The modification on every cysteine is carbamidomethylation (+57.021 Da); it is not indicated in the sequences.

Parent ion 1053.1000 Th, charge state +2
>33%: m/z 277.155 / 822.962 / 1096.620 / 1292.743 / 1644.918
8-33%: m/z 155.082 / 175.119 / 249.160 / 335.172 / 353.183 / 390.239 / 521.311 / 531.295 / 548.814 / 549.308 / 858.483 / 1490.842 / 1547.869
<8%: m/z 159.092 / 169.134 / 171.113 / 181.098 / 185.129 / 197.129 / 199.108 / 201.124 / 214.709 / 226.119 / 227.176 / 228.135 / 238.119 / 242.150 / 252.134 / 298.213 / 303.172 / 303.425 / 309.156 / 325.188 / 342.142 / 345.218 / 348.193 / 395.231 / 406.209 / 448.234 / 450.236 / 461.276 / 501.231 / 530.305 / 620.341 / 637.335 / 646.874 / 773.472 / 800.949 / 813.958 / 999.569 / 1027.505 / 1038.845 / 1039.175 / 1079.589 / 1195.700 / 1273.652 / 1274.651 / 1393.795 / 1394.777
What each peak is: y_1 +R (175.119), y_4 +AMA (448.234), y_7 +VLL (773.472), y_9 +PE (999.569), y_10 +P (1096.620), y_10(2+) (548.814), y_11 +V (1195.700), y_12 +P (1292.743), y_12(2+) (646.874), y_13 +T (1393.795), y_14 +P (1490.842), y_15 +G (1547.869), y_16 +P (1644.918), y_16(2+) (822.962), y_17(2+) +A (858.483), b_2 +YL (277.155), b_3 +L (390.239), b_4 +A (461.276), y_10-17 (1079.589), y_16-18(2+) (813.958), a_2 (249.160), internal-PG (155.082), internal-PV-28 (169.134), internal-PT-28 (171.113), internal-PT-18 (181.098), internal-LA (185.129), internal-PV (197.129), internal-PT (199.108), internal-APG (226.119), internal-LL (227.176), internal-PGP (252.134), internal-LLA (298.213), internal-PGPT (353.183), internal-PTPV (395.231), internal-PGPTP (450.236), internal-PGPTPV (549.308)
Proposed sequence: YLLAPGPTPVPPEVLLAMAR [99%]
PTMs: none; Chemical formula: C99H161N23O25S; Matched intensity: 81%; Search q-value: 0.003; Order not fixed by the main ion series: Y1-L2, P12-E13, V14-L16, A17-A19

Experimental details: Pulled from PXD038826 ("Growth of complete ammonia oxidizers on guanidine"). The biological source of the sample is Candidatus Nitrospira inopinata. Proteolysis: trypsin. Spectra were acquired by HCD fragmentation; the instrument was Q Exactive HF.